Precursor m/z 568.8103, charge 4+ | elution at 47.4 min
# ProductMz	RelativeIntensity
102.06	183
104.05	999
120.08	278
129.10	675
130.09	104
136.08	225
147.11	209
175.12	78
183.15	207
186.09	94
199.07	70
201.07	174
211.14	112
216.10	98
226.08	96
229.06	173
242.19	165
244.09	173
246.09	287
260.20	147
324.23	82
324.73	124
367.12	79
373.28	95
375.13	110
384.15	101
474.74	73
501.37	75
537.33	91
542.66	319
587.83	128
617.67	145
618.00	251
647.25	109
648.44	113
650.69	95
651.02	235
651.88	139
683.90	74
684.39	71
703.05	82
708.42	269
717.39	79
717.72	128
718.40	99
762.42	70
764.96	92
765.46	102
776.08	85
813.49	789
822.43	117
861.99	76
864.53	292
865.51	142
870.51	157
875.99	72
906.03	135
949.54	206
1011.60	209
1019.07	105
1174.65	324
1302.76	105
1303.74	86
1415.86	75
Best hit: MNESANPILKYFSEFKILK
ID confidence: weak, 50%
Runners-up: MNESANPIIKYFSEFKILK - weak, 50%
I/L variants: identical fragment masses.
Fragment assignments (top candidate):
  147.11 y1
  260.20 y2
  373.28 y3
  501.37 y4
  648.44 y5
  324.73 y5(2+)
  864.53 y7
  1011.60 y8
  1174.65 y9
  587.83 y9(2+)
  1302.76 y10
  651.88 y10(2+)
  708.42 y11(2+)
  764.96 y12(2+)
  813.49 y13(2+)
  542.66 y13(3+)
  870.51 y14(2+)
  906.03 y15(2+)
  949.54 y16(2+)
  246.09 b2
  375.13 b3
  647.25 b6
  129.10 y1-H2O
  130.09 y1-NH3
  242.19 y2-H2O
  861.99 y14-NH3(2+)
  229.06 b2-NH3
  183.15 internal-PI-CO
  186.09 internal-AN
  211.14 internal-PI
  216.10 internal-NE-CO
  226.08 internal-NE-H2O
  244.09 internal-NE
  102.06 Imm-E
  104.05 Imm-M
  120.08 Imm-F
  136.08 Imm-Y
  765.46 y12(2+) isotope

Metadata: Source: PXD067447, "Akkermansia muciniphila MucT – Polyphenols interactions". Organism(s): Akkermansia muciniphila ATCC BAA-835. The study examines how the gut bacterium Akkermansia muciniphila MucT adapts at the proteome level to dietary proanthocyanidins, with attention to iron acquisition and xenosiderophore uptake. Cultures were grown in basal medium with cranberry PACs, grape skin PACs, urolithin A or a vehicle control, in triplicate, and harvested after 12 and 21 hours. Conditions of this sample: strain: MucT (ATCC BAA-835); material: cells; medium: basal medium; treatment: vehicle control; time: 12 h. Protease used: trypsin. Instrument and fragmentation method: Orbitrap Exploris 480, HCD.